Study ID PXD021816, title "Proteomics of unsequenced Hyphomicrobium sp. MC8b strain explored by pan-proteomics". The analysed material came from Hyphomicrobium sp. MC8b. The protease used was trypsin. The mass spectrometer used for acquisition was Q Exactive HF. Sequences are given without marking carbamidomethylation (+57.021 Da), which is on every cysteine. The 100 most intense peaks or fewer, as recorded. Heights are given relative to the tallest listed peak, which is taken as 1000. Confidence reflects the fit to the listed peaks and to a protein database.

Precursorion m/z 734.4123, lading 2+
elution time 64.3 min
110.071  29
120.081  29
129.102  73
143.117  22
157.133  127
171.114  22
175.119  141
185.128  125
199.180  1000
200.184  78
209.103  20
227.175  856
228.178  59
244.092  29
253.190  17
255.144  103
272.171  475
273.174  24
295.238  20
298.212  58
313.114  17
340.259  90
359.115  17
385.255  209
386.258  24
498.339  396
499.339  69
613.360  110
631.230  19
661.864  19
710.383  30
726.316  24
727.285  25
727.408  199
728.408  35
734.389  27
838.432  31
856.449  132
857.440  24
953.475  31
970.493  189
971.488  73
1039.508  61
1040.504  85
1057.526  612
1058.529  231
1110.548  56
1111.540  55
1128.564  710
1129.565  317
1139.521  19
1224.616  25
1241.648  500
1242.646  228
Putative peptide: LIIASNENDILPR (99%)
Elemental formula: C64H110N18O21
Mass error: +0.5 ppm
Cleavages seen: 10 of 12
Order not shown by the fragments: S5-N6
Annotation: 157.133: internal IA-CO, 175.119: y1, 185.128: internal IA, 199.180: a2, 200.184: a2+i, 227.175: b2, 228.178: b2+i, 244.092: internal NE, 255.144: y2-NH3, 272.171: y2, 273.174: y2+i, 298.212: internal IIA, 340.259: b3, 385.255: y3, 386.258: y3+i, 498.339: y4, 499.339: y4+i, 613.360: y5, 710.383: y6-NH3, 727.408: y6, 728.408: y6+i, 838.432: b8-NH3, 856.449: y7, 1039.508: y9-H2O, 1040.504: y9-NH3, 1057.526: y9, 1058.529: y9+i, 1110.548: y10-H2O, 1128.564: y10, 1129.565: y10+i, 1224.616: y11-NH3, 1241.648: y11, 1242.646: y11+i